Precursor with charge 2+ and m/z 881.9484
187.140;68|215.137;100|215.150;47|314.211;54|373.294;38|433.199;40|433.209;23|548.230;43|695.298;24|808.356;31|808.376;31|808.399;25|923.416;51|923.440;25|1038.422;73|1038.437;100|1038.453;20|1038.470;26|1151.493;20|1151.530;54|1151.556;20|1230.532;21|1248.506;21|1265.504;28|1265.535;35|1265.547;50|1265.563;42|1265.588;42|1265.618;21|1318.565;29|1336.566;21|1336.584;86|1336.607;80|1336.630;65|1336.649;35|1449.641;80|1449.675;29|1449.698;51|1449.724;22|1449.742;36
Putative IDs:
* TLVLANIDDLFDREE - 0.99
Modifications: none
Chemical formula: C77H123N19O28
Error: +2.1 ppm
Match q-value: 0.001
From protein: Glycogenin-1 (GYG1, P46976)
Taxon: Homo sapiens
Measured neutral mass: 1761.882 Da
Labelled peaks:
| m/z | ion |
|---|---|
| 215.137 | b2 |
| 314.211 | b3 |
| 433.209 | y3 |
| 548.230 | y4 |
| 695.298 | y5 |
| 808.376 | y6 |
| 923.416 | y7 |
| 1038.437 | y8 |
| 1151.530 | y9 |
| 1265.563 | y10 |
| 1318.565 | y11-H2O |
| 1336.607 | y11 |
| 1449.675 | y12 |

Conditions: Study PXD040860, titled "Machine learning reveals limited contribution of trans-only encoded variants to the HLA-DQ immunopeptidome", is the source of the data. Sample: Homo sapiens. Sample details: run type: fraction series; strain: IHW09063; material: HLA-homozygous B lymphoblastoid cells; medium: RPMI with 15% fetal bovine serum and sodium pyruvate; extract: HLA-DQ-bound peptides (SPVL3 antibody affinity eluate); fraction: RP-HPLC fraction 26. Which protease was used? None; the peptides were measured undigested. Instrument of acquisition: TripleTOF 5600.